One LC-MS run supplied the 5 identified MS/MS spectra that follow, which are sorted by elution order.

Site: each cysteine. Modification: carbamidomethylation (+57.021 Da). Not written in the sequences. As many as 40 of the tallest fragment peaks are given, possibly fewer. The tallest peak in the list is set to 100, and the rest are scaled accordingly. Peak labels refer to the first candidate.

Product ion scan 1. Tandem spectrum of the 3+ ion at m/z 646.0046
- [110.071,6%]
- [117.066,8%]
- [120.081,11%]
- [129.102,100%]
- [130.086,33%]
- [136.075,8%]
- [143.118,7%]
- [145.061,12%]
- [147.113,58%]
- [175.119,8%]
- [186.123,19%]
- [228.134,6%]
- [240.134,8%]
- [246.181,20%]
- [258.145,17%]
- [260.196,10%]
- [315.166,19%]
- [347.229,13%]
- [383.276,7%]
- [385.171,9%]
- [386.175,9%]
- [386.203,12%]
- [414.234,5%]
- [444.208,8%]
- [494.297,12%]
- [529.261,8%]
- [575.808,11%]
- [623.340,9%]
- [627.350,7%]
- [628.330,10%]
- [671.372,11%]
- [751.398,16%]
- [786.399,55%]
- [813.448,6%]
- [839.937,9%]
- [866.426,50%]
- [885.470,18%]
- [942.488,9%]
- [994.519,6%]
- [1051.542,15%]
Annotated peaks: {"y1 +K": 147.11, "y2 +V": 246.18, "y3 +T": 347.23, "y4 +F": 494.30, "y5 +E": 623.34, "y6 +Q": 751.40, "y7 +D": 866.43, "y8 +K": 994.52, "y9 +G": 1051.54, "y10^2 +V": 575.81, "y15^2": 839.94, "b2 +SG": 145.06, "b3 +L": 258.15, "b4 +G": 315.17, "b5 +E": 444.21, "b7 +KV": 671.37, "b8 +D": 786.40, "b9 +V": 885.47, "b10 +G": 942.49, "y1-18": 129.10, "y1-17": 130.09, "b3-18": 240.13, "a2": 117.07, "internal GK": 186.12, "internal GLG": 228.13, "internal GEKV": 414.23, "imm F": 120.08}
First choice: SGLGEKVDVGKDQEFTVK
How sure: secure, 99%
Monoisotopic mass: 1934.9949 Da

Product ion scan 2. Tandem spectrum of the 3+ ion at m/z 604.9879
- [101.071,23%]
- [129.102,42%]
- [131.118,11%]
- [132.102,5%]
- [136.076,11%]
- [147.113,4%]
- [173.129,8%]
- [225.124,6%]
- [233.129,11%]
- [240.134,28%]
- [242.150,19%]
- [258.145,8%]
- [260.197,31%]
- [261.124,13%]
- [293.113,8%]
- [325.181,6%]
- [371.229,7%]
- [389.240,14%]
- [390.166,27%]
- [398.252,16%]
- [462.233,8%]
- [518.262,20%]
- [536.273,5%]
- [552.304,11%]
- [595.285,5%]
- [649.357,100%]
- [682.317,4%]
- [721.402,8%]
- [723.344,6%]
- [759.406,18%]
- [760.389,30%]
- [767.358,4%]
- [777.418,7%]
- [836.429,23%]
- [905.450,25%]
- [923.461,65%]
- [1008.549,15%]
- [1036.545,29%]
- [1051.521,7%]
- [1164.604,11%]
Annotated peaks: {"y1 +I": 132.10, "y2 +K": 260.20, "y3 +E": 389.24, "y4 +Y": 552.30, "y5 +P": 649.36, "y5^2": 325.18, "y6 +Q": 777.42, "b2 +IQ": 242.15, "b3 +R": 398.25, "b6 +PPE": 721.40, "b7 +D": 836.43, "b8 +S": 923.46, "b8^2": 462.23, "b9 +I": 1036.55, "b10 +Q": 1164.60, "y3-18": 371.23, "y6-18": 759.41, "y6-17": 760.39, "b2-17": 225.12, "b8-18": 905.45, "a9": 1008.55, "internal PY-28": 233.13, "internal EK-18": 240.13, "internal EK": 258.15, "internal PY": 261.12, "internal YE": 293.11, "internal PYE": 390.17, "internal PYEK": 518.26, "imm Q": 101.07, "imm Y": 136.08}
First choice: IQRPPEDSIQPYEKI
How sure: secure, 99%
Monoisotopic mass: 1811.9418 Da

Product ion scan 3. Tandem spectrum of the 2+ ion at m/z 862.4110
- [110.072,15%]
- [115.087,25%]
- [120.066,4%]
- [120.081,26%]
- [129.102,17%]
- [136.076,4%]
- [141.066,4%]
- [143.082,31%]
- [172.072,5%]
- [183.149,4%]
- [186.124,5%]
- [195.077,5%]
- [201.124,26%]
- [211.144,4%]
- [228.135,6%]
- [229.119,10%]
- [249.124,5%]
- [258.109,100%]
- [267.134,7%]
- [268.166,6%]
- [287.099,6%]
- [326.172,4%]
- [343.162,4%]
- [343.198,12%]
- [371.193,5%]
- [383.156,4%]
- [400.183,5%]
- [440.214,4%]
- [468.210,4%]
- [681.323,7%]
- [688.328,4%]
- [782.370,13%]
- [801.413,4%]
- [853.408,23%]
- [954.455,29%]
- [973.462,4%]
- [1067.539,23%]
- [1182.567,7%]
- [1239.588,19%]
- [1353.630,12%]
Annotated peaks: {"y1 +T": 120.07, "y2 +F": 267.13, "y5 +REE": 681.32, "y6 +T": 782.37, "y7 +A": 853.41, "y8 +T": 954.46, "y9 +L": 1067.54, "y10 +D": 1182.57, "y11 +G": 1239.59, "y12 +N": 1353.63, "b2 +AA": 143.08, "b3 +D": 258.11, "b4 +L": 371.19, "y2-18": 249.12, "b5-17": 468.21, "a2": 115.09, "a4": 343.20, "internal NG": 172.07, "internal DL-28": 201.12, "internal LN": 228.14, "internal DL": 229.12, "internal NGD": 287.10, "internal DLN": 343.16, "internal DLNG": 400.18, "imm F": 120.08}
First choice: AADLNGDLTATREEFT
How sure: secure, 99%
Monoisotopic mass: 1722.8061 Da

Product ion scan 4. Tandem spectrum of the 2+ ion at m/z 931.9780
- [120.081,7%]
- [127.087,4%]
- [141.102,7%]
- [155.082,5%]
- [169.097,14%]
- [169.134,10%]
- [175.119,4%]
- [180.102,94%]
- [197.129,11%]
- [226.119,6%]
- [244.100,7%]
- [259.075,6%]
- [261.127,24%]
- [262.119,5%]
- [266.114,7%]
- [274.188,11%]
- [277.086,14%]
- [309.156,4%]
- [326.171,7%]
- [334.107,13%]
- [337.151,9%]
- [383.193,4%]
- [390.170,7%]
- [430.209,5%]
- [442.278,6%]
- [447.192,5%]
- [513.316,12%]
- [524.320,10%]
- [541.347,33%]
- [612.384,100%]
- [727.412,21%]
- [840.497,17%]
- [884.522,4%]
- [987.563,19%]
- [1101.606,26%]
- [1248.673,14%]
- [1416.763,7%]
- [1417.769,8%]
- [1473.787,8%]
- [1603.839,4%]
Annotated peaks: {"y2 +RV": 274.19, "y5 +PAV": 541.35, "y6 +A": 612.38, "y7 +D": 727.41, "y8 +L": 840.50, "y9 +F": 987.56, "y10 +N": 1101.61, "y11 +F": 1248.67, "y13 +PA": 1416.76, "y14 +G": 1473.79, "b2 +IM[Oxidation]": 261.13, "b3 +E": 390.17, "b4 +G": 447.19, "y5-17": 524.32, "b2-64": 197.13, "b3-64": 326.17, "b4-64": 383.19, "internal GP-28": 127.09, "internal PA-28": 141.10, "internal GP": 155.08, "internal PA": 169.10, "internal GPA": 226.12, "internal M[Oxidation]E-18": 259.08, "internal FN": 262.12, "internal M[Oxidation]E": 277.09, "internal M[Oxidation]EG": 334.11, "internal PAFN": 430.21, "imm F": 120.08, "y13+i": 1417.77}
First choice: IM[Oxidation]EGPAFNFLDAPAVRV
How sure: secure, 99%
Monoisotopic mass: 1861.9397 Da

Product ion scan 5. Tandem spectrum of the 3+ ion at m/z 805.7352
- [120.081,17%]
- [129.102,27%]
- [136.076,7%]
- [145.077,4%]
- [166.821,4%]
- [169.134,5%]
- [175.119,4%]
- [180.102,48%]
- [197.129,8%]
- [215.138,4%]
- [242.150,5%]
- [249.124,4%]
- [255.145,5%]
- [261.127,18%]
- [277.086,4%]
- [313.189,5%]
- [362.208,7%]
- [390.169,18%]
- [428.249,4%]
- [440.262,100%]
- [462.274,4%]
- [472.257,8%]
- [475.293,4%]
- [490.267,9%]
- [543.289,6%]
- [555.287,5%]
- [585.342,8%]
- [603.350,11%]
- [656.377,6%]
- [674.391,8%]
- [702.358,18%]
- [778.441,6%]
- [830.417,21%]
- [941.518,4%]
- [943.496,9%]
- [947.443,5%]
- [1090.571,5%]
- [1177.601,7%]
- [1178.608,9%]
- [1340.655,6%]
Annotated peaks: {"y1 +R": 175.12, "y4 +PAP": 440.26, "y5 +D": 555.29, "y6 +F": 702.36, "y7 +Q": 830.42, "y8 +L": 943.50, "y8^2": 472.26, "y9 +F": 1090.57, "y10 +S": 1177.60, "y11 +Y": 1340.66, "b2 +IM[Oxidation]": 261.13, "b3 +E": 390.17, "b8": 947.44, "y2-17": 255.15, "b2-64": 197.13, "internal TL": 215.14, "internal LQ": 242.15, "internal M[Oxidation]E": 277.09, "imm F": 120.08, "imm Y": 136.08, "y10+i": 1178.61}
First choice: IM[Oxidation]ELDDTLKYSFLQFDPAPR
How sure: secure, 99%
Monoisotopic mass: 2414.1828 Da

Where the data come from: Species sampled: Homo sapiens. Sample details: clinical group: histologically normal; time: adult; material: B cells; extract: basic reversed-phase peptide fractionation; method: basic reversed-phase fractionation, LTQ Orbitrap Velos; fraction: 17. Fragmented by HCD.